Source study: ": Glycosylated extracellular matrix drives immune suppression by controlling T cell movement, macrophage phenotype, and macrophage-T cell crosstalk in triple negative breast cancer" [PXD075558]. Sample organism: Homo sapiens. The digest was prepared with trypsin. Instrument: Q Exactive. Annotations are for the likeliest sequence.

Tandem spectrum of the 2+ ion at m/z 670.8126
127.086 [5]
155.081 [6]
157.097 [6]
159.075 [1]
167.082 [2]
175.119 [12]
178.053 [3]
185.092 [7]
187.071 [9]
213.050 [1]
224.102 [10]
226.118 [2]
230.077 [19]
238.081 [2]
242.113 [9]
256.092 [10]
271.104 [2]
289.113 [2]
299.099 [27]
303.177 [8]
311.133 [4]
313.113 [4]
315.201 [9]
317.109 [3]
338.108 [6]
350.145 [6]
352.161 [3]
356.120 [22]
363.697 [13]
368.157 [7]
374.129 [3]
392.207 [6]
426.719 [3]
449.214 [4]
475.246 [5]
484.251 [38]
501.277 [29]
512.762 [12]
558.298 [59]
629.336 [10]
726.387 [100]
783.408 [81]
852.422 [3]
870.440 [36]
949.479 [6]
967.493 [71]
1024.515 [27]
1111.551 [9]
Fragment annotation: y1 +R 175.12, y3 +GA 303.18, y5 +PT 501.28, y6 +G 558.30, y7 +A 629.34, y8 +P 726.39, y8 2+ 363.70, y9 +G 783.41, y9 2+ 392.21, y10 +S 870.44, y11 +P 967.49, y11 2+ 484.25, y12 +G 1024.52, y12 2+ 512.76, y13 +S 1111.55, b2 +[Carbamyl]-GE 230.08, b3 +S 317.11, b4 +G 374.13, y10-H2O 852.42, y10-H2O 2+ 426.72, y11-H2O 949.48, y11-H2O 2+ 475.25, b3-H2O 299.10, b4-H2O 356.12, a3 289.11, int GP-CO 127.09, int GP 155.08, int PS-CO 157.10, int TG 159.08, int PS-H2O 167.08, int PS 185.09, int SGP-H2O 224.10, int GPA 226.12, int SGP 242.11
Call: [Carbamyl]-GESGPSGPAGPTGAR [0.80]